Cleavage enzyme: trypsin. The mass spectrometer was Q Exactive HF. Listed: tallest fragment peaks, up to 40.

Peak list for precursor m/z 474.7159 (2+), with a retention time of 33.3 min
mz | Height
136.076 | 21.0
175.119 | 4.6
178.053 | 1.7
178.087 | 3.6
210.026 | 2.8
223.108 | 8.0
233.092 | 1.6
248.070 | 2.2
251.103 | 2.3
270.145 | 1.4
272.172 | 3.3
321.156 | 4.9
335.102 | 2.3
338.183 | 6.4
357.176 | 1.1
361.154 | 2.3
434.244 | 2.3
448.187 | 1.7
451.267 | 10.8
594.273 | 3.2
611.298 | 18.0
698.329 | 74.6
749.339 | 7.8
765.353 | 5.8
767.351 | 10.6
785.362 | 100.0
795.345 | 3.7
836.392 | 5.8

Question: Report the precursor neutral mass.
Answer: 947.417 Da [(m/z − 1.00728) × 2].

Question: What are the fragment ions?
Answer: y6 (785.362) | y5 (698.329) | imm Y (136.076) | y4 (611.298) | y3 (451.267) | y6-H2O (767.351) | a2 (223.108) | y2 (338.183) | y2-NH3 (321.156) | y1 (175.119) | y4-NH3 (594.273) | y3-NH3 (434.244) | int. SC[+57.0215]L (361.154) | int. SSC[+57.0215] (335.102) | b2 (251.103) | int. SC[+57.0215] (248.070) | int. SSC[+57.0215]L (448.187) | b2-H2O (233.092)

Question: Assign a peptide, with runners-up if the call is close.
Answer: YSSC[+57.0215]LYR, probability 0.99

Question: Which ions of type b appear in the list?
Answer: b2.

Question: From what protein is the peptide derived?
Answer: Uncharacterized protein (CHLRE_09g398700v5, A0A2K3DCZ6), residues 107 to 113.

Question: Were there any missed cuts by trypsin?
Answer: It has none.